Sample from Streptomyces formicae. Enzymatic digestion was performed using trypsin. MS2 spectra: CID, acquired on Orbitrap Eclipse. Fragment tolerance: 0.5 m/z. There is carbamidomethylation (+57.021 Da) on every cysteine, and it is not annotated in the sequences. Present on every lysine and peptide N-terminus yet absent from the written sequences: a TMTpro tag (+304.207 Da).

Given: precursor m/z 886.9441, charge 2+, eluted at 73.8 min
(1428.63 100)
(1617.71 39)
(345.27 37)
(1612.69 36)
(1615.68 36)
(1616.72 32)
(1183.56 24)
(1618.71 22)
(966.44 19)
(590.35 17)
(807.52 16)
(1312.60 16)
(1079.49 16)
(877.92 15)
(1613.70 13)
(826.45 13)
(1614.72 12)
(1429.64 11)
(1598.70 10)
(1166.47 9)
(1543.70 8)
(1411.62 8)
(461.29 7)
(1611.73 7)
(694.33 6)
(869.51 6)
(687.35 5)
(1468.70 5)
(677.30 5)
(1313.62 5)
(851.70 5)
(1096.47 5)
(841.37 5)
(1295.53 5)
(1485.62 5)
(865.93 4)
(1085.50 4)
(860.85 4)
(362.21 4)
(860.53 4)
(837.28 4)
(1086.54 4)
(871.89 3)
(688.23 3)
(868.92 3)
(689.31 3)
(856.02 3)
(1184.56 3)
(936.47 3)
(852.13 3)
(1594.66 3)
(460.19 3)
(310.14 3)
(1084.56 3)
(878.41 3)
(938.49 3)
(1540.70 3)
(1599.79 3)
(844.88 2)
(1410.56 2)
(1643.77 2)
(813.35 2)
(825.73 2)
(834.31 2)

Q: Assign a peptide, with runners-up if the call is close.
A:
#1 GVESCELSFDGLR, 99%

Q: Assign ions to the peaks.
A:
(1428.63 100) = b10
(1617.71 39) = ?
(345.27 37) = y3
(1612.69 36) = ?
(1615.68 36) = ?
(1616.72 32) = ?
(1183.56 24) = y10
(1618.71 22) = ?
(966.44 19) = b6
(590.35 17) = b3
(807.52 16) = y7
(1312.60 16) = y11
(1079.49 16) = b7
(877.92 15) = p-H2O^2
(1613.70 13) = ?
(826.45 13) = ?
(1614.72 12) = ?
(1429.64 11) = b10 iso1
(1598.70 10) = b12
(1166.47 9) = b8 or y10-NH3
(1543.70 8) = ?
(1411.62 8) = y12
(461.29 7) = b2
(1611.73 7) = ?
(694.33 6) = y6
(869.51 6) = ?
(687.35 5) = ?
(1468.70 5) = ?
(677.30 5) = ?
(1313.62 5) = b9
(851.70 5) = ?
(1096.47 5) = y9
(841.37 5) = ?
(1295.53 5) = ?
(1485.62 5) = b11
(865.93 4) = ?
(1085.50 4) = ?
(860.85 4) = ?
(362.21 4) = b1
(860.53 4) = ?
(837.28 4) = b5
(1086.54 4) = ?
(871.89 3) = ?
(688.23 3) = ?
(868.92 3) = ?
(689.31 3) = ?
(856.02 3) = ?
(1184.56 3) = y10 iso1
(936.47 3) = y8
(852.13 3) = ?
(1594.66 3) = ?
(460.19 3) = y4
(310.14 3) = ?
(1084.56 3) = ?
(878.41 3) = ?
(938.49 3) = a6
(1540.70 3) = ?
(1599.79 3) = b12 iso1
(844.88 2) = ?
(1410.56 2) = b10-H2O
(1643.77 2) = ?
(813.35 2) = ?
(825.73 2) = ?
(834.31 2) = ?